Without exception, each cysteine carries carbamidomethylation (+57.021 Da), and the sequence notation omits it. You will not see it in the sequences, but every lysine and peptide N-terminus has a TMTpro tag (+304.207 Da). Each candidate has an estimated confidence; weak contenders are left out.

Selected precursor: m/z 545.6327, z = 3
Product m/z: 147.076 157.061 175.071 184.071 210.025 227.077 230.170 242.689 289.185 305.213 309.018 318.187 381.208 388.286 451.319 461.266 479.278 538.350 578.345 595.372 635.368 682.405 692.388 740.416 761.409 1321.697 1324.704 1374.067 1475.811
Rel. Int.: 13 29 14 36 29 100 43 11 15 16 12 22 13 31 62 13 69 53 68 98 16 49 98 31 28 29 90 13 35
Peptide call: SSVGGSSSSGSK, probability 0.99
Explained intensity: 56%; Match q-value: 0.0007; Protein's organism: Rattus norvegicus; Precursor neutral mass: 1633.876 Da; Stretches of unproven order: S1-S2
Ion assignments: 147.08 -> internal-SS-CO; 157.06 -> internal-SS-H2O; 175.07 -> internal-SS; 289.19 -> y3-H2O(2+); 305.21 -> intact tag; 451.32 -> y1; 461.27 -> b2-H2O; 479.28 -> b2; 538.35 -> y2; 578.35 -> b3; 595.37 -> y3; 635.37 -> b4; 682.41 -> y4; 692.39 -> b5; 761.41 -> b6-H2O

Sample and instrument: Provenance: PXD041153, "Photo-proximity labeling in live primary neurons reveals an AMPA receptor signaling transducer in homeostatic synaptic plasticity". The sample was prepared from Rattus norvegicus. The protease here was trypsin. The instrument was Orbitrap Exploris 480. Where isotope peaks gave a fragment's charge, it was converted to its singly charged m/z.